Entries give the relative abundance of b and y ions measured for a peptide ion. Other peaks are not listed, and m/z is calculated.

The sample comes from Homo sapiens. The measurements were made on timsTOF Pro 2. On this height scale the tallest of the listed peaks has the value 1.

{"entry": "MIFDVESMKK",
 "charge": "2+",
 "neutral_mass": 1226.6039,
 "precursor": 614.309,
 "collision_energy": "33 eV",
 "mz": [275.208,392.200,493.280,507.227,606.296,622.323,721.391,735.338,836.418,983.487,1096.571],
 "intensity": [0.45,0.40,0.42,0.40,0.28,0.60,0.20,0.32,0.47,1.00,0.25],
 "ion": ["y2","b3","y4","b4","b5","y5","y6","b6","y7","y8","y9"]}

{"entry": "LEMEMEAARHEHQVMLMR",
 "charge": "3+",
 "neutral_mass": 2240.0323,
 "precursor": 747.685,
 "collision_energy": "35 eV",
 "mz": [243.134,374.174,522.260,550.284,649.352,664.292,668.840,704.358,732.822,739.877,777.411,796.851,834.337,846.385,869.919,905.374,914.470,934.440,999.960,1033.968,1064.481],
 "intensity": [1.00,0.42,0.31,0.47,0.63,0.22,0.62,0.37,0.69,0.48,0.39,0.61,0.41,0.51,0.58,0.42,0.36,0.46,0.41,0.67,0.19],
 "ion": ["b2","b3","y8²⁺","y4","y5","b11²⁺","y10²⁺","y11²⁺","b12²⁺","y12²⁺","y6","b13²⁺","b7","b14²⁺","y14²⁺","b8","y7","y15²⁺","y16²⁺","b17²⁺","y17²⁺"]}

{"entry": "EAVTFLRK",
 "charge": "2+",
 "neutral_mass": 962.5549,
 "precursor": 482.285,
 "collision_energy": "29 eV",
 "mz": [303.214,401.203,416.298,563.366,664.414,763.482,817.457,834.520],
 "intensity": [0.44,0.31,0.40,0.94,1.00,0.48,0.60,0.34],
 "ion": ["y2","b4","y3","y4","y5","y6","b7","y7"]}

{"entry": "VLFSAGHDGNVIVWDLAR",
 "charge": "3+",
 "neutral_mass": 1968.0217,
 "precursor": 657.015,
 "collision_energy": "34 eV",
 "mz": [474.267,518.297,660.346,759.415,761.892,805.408,805.902,872.499,878.942,971.567,998.469,1097.537,1142.632,1210.621,1257.659],
 "intensity": [1.00,0.69,0.99,0.52,0.42,0.39,0.68,0.74,0.83,0.41,0.55,0.53,0.56,0.52,0.33],
 "ion": ["y4","b5","y5","y6","y14²⁺","y15²⁺","b15²⁺","y7","y16²⁺","y8","b10","b11","y10","b12","y11"]}

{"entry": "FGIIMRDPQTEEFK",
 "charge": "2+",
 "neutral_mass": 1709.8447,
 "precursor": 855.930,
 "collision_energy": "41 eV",
 "mz": [423.224,552.266,653.314,833.434,878.425,1159.593,1417.678,1564.746],
 "intensity": [0.79,0.75,0.41,0.49,1.00,0.92,0.56,0.88],
 "ion": ["y3","y4","y5","b7","y7","b10","b12","b13"]}

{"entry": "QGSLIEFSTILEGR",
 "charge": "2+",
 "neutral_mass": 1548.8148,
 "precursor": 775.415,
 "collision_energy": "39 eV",
 "mz": [386.203,474.267,499.287,587.351,628.330,688.399,775.398,775.431,922.499,1051.542,1164.626,1277.710,1364.742],
 "intensity": [0.78,0.55,1.00,0.94,0.43,0.70,0.98,0.67,0.98,0.92,0.55,0.15,0.41],
 "ion": ["b4","y4","b5","y5","b6","y6","b7","y7","y8","y9","y10","y11","y12"]}

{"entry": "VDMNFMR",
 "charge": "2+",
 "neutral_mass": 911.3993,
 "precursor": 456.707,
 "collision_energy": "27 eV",
 "mz": [215.103,306.159,567.271,698.311,813.338],
 "intensity": [1.00,0.85,0.99,0.50,0.46],
 "ion": ["b2","y2","y4","y5","y6"]}

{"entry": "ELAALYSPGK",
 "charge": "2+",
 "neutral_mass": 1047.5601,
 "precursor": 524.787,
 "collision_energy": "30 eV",
 "mz": [301.187,314.171,388.219,551.282,664.366,735.404,806.441],
 "intensity": [0.53,0.65,0.51,0.68,0.41,1.00,0.80],
 "ion": ["y3","b3","y4","y5","y6","y7","y8"]}

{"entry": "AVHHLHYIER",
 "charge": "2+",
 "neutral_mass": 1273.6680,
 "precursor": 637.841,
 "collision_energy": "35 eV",
 "mz": [308.172,417.246,445.231,558.315,580.309,717.368,830.452,967.511,1100.564,1104.570],
 "intensity": [0.71,0.71,0.39,1.00,0.47,0.68,0.77,0.94,0.29,0.52],
 "ion": ["b3","y3","b4","b5","y4","y5","y6","y7","b9","y8"]}

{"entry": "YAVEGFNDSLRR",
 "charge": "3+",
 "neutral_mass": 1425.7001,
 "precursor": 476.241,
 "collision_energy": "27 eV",
 "mz": [235.108,380.707,463.219,482.752,547.273,596.807,632.326,760.406,781.352,1093.538],
 "intensity": [0.24,0.30,0.18,0.39,0.60,1.00,0.42,0.20,0.34,0.15],
 "ion": ["b2","y6²⁺","b4","y8²⁺","y9²⁺","y10²⁺","y11²⁺","y6","b7","y9"]}